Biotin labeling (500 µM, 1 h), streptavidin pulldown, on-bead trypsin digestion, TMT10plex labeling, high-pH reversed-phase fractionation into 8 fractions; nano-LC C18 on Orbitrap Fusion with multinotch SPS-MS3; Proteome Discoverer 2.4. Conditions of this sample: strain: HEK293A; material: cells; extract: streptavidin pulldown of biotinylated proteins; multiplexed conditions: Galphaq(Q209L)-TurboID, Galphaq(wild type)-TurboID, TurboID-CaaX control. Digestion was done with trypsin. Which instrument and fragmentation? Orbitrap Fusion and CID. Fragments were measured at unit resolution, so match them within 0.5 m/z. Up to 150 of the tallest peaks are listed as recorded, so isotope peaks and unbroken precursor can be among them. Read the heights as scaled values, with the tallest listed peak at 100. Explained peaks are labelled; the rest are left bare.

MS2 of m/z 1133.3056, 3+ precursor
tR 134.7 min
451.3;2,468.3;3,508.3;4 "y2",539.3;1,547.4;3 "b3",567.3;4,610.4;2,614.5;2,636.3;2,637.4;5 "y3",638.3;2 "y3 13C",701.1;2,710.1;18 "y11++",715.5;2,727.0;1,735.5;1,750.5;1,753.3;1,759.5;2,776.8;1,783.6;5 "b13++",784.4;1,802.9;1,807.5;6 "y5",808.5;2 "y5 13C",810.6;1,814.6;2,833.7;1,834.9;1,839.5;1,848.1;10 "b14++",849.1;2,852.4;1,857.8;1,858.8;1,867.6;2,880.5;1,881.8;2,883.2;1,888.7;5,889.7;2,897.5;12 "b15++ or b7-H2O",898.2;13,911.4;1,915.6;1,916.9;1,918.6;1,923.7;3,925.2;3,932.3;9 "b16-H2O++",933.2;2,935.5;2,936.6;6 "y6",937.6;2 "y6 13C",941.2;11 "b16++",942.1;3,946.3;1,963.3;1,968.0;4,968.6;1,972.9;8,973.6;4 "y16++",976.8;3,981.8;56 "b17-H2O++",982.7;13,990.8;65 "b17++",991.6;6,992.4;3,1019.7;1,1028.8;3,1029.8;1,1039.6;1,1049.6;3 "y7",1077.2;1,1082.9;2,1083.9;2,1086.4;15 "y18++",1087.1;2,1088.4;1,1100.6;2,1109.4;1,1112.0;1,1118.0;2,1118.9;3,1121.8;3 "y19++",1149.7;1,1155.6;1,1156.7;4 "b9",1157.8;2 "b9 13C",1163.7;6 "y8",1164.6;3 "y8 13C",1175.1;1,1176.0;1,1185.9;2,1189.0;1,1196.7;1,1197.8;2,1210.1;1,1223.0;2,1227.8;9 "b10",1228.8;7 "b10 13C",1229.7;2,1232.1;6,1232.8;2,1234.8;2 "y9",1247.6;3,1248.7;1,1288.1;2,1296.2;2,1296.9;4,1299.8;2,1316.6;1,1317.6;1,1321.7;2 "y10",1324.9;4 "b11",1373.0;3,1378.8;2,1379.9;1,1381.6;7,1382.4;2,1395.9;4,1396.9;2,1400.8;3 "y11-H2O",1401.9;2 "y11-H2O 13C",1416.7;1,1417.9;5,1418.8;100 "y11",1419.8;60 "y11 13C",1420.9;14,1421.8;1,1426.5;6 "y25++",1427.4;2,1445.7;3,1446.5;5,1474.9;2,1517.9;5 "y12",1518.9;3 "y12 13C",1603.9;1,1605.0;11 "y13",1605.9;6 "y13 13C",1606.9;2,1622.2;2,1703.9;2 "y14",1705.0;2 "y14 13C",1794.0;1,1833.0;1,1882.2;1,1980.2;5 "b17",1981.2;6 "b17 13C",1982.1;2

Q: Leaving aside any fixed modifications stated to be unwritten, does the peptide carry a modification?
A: Yep: a TMTpro tag on K3 and a TMTpro tag on K28.

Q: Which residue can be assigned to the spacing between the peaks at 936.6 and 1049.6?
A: For a gap of 113.0, the match is leucine or isoleucine (L/I), with residue mass 113.1.

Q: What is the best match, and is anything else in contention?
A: GGK[TMTpro]PGLTIQAPQLEVSVPSANIEGLEGK[TMTpro]
Assignment confidence: 99%

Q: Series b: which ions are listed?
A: b3, b9, b10, b11, b13, b14, b16 and b17.

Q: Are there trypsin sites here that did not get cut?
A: Count: 0.

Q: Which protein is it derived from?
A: Neuroblast differentiation-associated protein AHNAK (AHNAK, Q09666), residues 342 to 369.

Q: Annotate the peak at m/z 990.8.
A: The ion b17++ accounts for m/z 990.8: the first 17 residues (GGKPGLTIQAPQLEVSV), charge 2+.